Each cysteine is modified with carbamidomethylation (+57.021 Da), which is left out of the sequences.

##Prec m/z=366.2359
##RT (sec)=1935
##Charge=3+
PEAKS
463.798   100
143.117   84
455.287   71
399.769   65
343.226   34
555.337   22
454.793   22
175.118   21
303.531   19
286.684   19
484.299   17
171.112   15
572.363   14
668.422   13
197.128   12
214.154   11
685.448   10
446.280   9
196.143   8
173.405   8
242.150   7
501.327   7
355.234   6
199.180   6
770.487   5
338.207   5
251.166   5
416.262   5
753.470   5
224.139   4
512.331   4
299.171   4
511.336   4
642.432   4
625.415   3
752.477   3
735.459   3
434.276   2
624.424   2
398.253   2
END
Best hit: GLQLLAGLRR
Confidence: 99%
Calculated monoisotopic mass: 1095.6877 Da
Precursor error: -1.6 ppm
Matched intensity: 80%
From protein: Transcriptional regulator YqjI (yqjI, A0A0D8FT50)
Residues: 168-177
Protein's organism: Ferrimicrobium acidiphilum
Assigned peaks:
143.117 → a2
171.112 → b2
175.118 → y1
214.154 → internal-LQ-CO
242.150 → internal-LQ
251.166 → y4++
286.684 → y5++
299.171 → b3
343.226 → y6++
355.234 → internal-LQL
398.253 → internal-AGLR
399.769 → y7++
455.287 → y8-NH3++
463.798 → y8++
484.299 → y4-NH3
501.327 → y4
555.337 → y5-NH3
572.363 → y5
668.422 → y6-NH3
685.448 → y6

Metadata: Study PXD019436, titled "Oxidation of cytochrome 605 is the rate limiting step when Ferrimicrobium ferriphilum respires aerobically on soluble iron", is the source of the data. Taxonomy: Ferrimicrobium acidiphilum DSM 19497. The protease here was trypsin. Run on Orbitrap Fusion, fragmented with HCD.